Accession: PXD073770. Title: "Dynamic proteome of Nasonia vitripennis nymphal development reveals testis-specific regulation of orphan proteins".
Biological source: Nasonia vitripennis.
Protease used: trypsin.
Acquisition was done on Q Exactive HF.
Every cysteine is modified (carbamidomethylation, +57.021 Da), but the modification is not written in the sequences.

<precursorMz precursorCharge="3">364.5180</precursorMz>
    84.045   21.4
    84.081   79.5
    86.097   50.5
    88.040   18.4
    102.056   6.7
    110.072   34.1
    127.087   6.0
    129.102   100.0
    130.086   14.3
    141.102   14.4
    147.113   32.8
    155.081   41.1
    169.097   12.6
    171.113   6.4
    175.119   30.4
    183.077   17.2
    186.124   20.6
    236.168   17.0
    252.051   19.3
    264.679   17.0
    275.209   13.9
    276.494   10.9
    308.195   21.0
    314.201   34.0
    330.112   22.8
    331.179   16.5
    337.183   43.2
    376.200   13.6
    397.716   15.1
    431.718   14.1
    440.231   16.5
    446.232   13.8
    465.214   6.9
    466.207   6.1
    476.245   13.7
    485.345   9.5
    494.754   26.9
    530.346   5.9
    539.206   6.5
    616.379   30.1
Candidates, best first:
1) EAM(+15.99)ESGPVKK | 0.99
Mods: oxidation on M3
Theoretical neutral mass: 1090.5329 Da
Precursor mass error: -0.6 ppm
Share of listed intensity explained: 42%
Cleavages seen: 6 of 9
Precursor neutral mass: 1090.532 Da
Residues whose order the peaks leave open: E1-A2, M3-E4, P7-V8
Peak assignments:
84.045 → E-H2O immonium
84.081 → K-NH3 immonium
102.056 → a1
129.102 → y1-H2O
130.086 → y1-NH3
147.113 → y1
183.077 → b2-H2O
236.168 → y4++
264.679 → y5++
275.209 → y2
308.195 → y6++
330.112 → b3-H2O
446.232 → y8++